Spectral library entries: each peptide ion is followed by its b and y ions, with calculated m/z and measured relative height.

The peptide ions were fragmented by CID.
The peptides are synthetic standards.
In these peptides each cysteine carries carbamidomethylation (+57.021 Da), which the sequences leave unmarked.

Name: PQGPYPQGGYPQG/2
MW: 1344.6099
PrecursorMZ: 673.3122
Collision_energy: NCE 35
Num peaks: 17
204.098 1 y(2)+
226.119 8 b(2)+
283.140 1 b(3)+
301.151 50 y(3)+
464.214 9 y(4)+
521.235 3 y(5)+
543.256 64 b(5)+
578.257 19 y(6)+
640.309 14 b(6)+
706.315 7 y(7)+
768.367 27 b(7)+
803.368 71 y(8)+
825.389 7 b(8)+
882.410 11 b(9)+
1045.474 100 b(10)+
1063.484 2 y(10)+
1142.526 1 b(11)+

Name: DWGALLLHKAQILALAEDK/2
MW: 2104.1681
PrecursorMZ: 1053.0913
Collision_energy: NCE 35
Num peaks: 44
359.135 5 b(3)+
391.182 3 y(3)+
430.172 7 b(4)+
462.219 17 y(4)+
543.256 13 b(5)+
553.311 1 b(10)++
575.304 15 y(5)+
617.341 2 b(11)++
646.341 18 y(6)+
656.340 20 b(6)+
668.883 2 y(12)++
673.883 2 b(12)++
725.425 4 y(13)++
730.425 4 b(13)++
759.425 19 y(7)+
765.943 7 b(14)++
769.424 14 b(7)+
781.967 4 y(14)++
822.485 9 b(15)++
838.509 11 y(15)++
858.004 4 b(16)++
872.509 11 y(8)+
874.027 9 y(16)++
902.538 18 y(17)++
906.483 21 b(8)+
922.525 17 b(17)++
980.039 45 b(18)++
995.578 100 y(18)++
1000.567 14 y(9)+
1034.578 19 b(9)+
1071.604 34 y(10)+
1105.615 7 b(10)+
1199.699 34 y(11)+
1233.674 10 b(11)+
1336.758 62 y(12)+
1346.758 14 b(12)+
1449.842 28 y(13)+
1459.842 16 b(13)+
1530.879 13 b(14)+
1562.927 10 y(14)+
1643.963 14 b(15)+
1676.010 2 y(15)+
1715.000 6 b(16)+
1844.043 2 b(17)+

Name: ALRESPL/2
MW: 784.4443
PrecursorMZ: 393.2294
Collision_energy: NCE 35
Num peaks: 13
185.128 6 b(2)+
229.155 84 y(2)+
279.156 3 b(5)++
316.187 6 y(3)+
327.682 100 b(6)++
341.230 12 b(3)+
357.711 3 y(6)++
445.229 4 y(4)+
470.272 7 b(4)+
557.304 90 b(5)+
601.330 22 y(5)+
654.357 3 b(6)+
714.414 1 y(6)+

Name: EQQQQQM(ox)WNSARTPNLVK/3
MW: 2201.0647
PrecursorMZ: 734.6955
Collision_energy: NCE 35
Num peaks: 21
246.181 2 y(2)+
258.108 4 b(2)+
386.167 2 b(3)+
414.259 5 y(7)++
449.777 5 y(8)++
493.293 21 y(9)++
514.226 2 b(4)+
550.315 43 y(10)++
570.361 6 y(5)+
642.284 3 b(5)+
643.354 97 y(11)++
671.409 6 y(6)+
716.872 39 y(12)++
780.901 99 y(13)++
827.510 5 y(7)+
844.930 100 y(14)++
908.960 68 y(15)++
917.378 2 b(7)+
922.411 1 b(15)++
972.989 35 y(16)++
1028.487 2 b(17)++

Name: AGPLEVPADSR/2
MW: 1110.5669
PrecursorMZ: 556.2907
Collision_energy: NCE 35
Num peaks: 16
226.119 6 b(3)+
262.151 14 y(2)+
322.672 1 y(6)++
339.203 10 b(4)+
377.178 2 y(3)+
448.215 1 y(4)+
468.245 37 b(5)+
492.261 82 y(9)++
520.772 13 y(10)++
545.268 100 y(5)+
567.314 40 b(6)+
644.336 66 y(6)+
664.366 2 b(7)+
773.379 42 y(7)+
850.430 15 b(9)+
886.463 4 y(8)+

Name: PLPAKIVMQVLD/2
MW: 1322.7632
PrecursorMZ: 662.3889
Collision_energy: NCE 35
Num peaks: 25
211.144 10 b(2)+
247.129 6 y(2)+
310.710 1 b(6)++
346.197 4 y(3)+
360.244 3 b(7)++
379.234 9 b(4)+
473.276 3 y(8)++
474.256 14 y(4)+
489.794 22 b(9)++
507.329 6 b(5)+
539.328 79 b(10)++
557.320 62 y(10)++
595.870 100 b(11)++
605.296 36 y(5)+
613.862 4 y(11)++
620.413 12 b(6)+
704.365 5 y(6)+
719.481 22 b(7)+
817.449 2 y(7)+
850.522 19 b(8)+
945.544 2 y(8)+
978.581 19 b(9)+
1016.581 1 y(9)+
1077.649 25 b(10)+
1113.634 70 y(10)+

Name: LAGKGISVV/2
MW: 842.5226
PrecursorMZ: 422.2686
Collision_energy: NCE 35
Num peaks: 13
185.128 32 b(2)+
217.155 6 y(2)+
304.187 9 y(3)+
363.729 19 b(8)++
365.727 1 y(8)++
370.245 5 b(4)+
474.292 3 y(5)+
540.350 28 b(6)+
602.387 1 y(6)+
627.382 18 b(7)+
659.409 100 y(7)+
726.451 92 b(8)+
730.446 18 y(8)+

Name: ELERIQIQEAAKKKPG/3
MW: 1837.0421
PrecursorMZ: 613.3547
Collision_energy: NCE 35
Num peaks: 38
173.092 4 y(2)+
215.145 3 y(4)++
243.134 2 b(2)+
301.187 10 y(3)+
314.711 3 y(6)++
350.229 16 y(7)++
372.177 1 b(3)+
385.214 5 b(6)++
414.751 5 y(8)++
429.282 10 y(4)+
441.756 5 b(7)++
478.780 6 y(9)++
505.785 4 b(8)++
528.278 14 b(4)+
535.322 8 y(10)++
557.377 14 y(5)+
570.306 32 b(9)++
599.351 6 y(11)++
605.825 3 b(10)++
628.414 13 y(6)+
641.362 8 b(5)+
655.893 12 y(12)++
699.451 16 y(7)+
705.391 2 b(12)++
733.944 6 y(13)++
769.420 68 b(6)+
798.465 14 y(14)++
828.494 19 y(8)+
833.486 100 b(14)++
855.007 4 y(15)++
882.504 17 b(7)+
956.552 5 y(9)+
1010.563 6 b(8)+
1069.636 2 y(10)+
1139.605 8 b(9)+
1210.643 3 b(10)+
1281.680 9 b(11)+
1409.775 5 b(12)+

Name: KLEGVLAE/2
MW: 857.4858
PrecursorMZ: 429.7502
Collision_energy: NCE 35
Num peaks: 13
148.060 38 y(1)+
214.629 1 b(4)++
219.098 33 y(2)+
242.186 6 b(2)+
320.705 1 b(6)++
332.182 71 y(3)+
356.224 13 b(7)++
371.229 19 b(3)+
488.271 12 y(5)+
527.319 100 b(5)+
617.314 7 y(6)+
640.403 53 b(6)+
711.440 84 b(7)+

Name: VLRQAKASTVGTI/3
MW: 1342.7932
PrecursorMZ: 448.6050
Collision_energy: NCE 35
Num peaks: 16
132.102 4 y(1)+
185.134 1 b(3)++
233.150 3 y(2)+
290.171 6 y(3)+
348.729 4 b(6)++
369.261 1 b(3)+
384.248 4 b(7)++
389.239 4 y(4)+
427.764 89 b(8)++
478.288 6 b(9)++
497.319 3 b(4)+
527.822 35 b(10)++
556.333 22 b(11)++
568.357 6 b(5)+
606.857 100 b(12)++
696.452 1 b(6)+

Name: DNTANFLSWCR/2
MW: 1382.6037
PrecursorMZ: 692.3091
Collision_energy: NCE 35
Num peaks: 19
230.077 5 b(2)+
331.125 5 b(3)+
335.150 23 y(2)+
402.162 5 b(4)+
516.205 7 b(5)+
521.229 35 y(3)+
577.774 11 y(9)++
608.261 100 y(4)+
634.796 2 y(10)++
663.273 18 b(6)+
721.345 47 y(5)+
776.357 21 b(7)+
863.389 8 b(8)+
868.413 26 y(6)+
982.456 47 y(7)+
1049.469 8 b(9)+
1053.493 18 y(8)+
1154.541 9 y(9)+
1209.499 5 b(10)+

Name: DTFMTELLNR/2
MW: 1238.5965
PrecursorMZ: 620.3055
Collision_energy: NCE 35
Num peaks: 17
217.082 5 b(2)+
289.162 54 y(2)+
364.150 30 b(3)+
402.246 47 y(3)+
495.191 22 b(4)+
512.268 56 y(8)++
515.330 38 y(4)+
562.792 2 y(9)++
596.238 21 b(5)+
644.373 48 y(5)+
725.281 16 b(6)+
745.420 100 y(6)+
838.365 35 b(7)+
876.461 50 y(7)+
951.449 56 b(8)+
1023.529 24 y(8)+
1065.492 7 b(9)+

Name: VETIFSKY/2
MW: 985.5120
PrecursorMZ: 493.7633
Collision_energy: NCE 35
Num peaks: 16
182.081 29 y(1)+
229.118 42 b(2)+
310.176 5 y(2)+
330.166 13 b(3)+
379.708 3 y(6)++
397.208 16 y(3)+
403.226 13 b(7)++
443.250 16 b(4)+
444.229 5 y(7)++
544.277 42 y(4)+
590.318 8 b(5)+
657.361 13 y(5)+
677.350 8 b(6)+
758.408 100 y(6)+
805.445 50 b(7)+
887.451 5 y(7)+

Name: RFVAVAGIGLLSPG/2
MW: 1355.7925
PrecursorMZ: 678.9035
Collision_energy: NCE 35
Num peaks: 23
260.124 16 y(3)+
373.208 2 y(4)+
436.261 2 b(9)++
474.282 7 b(4)+
486.292 3 y(5)+
492.803 9 b(10)++
543.314 38 y(6)+
549.345 15 b(11)++
573.351 18 b(5)+
592.861 43 b(12)++
641.388 72 b(13)++
644.388 15 b(6)+
656.398 37 y(7)+
701.409 3 b(7)+
713.419 7 y(8)+
784.456 11 y(9)+
814.493 29 b(8)+
871.515 6 b(9)+
883.525 5 y(10)+
954.562 1 y(11)+
984.599 16 b(10)+
1097.683 50 b(11)+
1184.715 100 b(12)+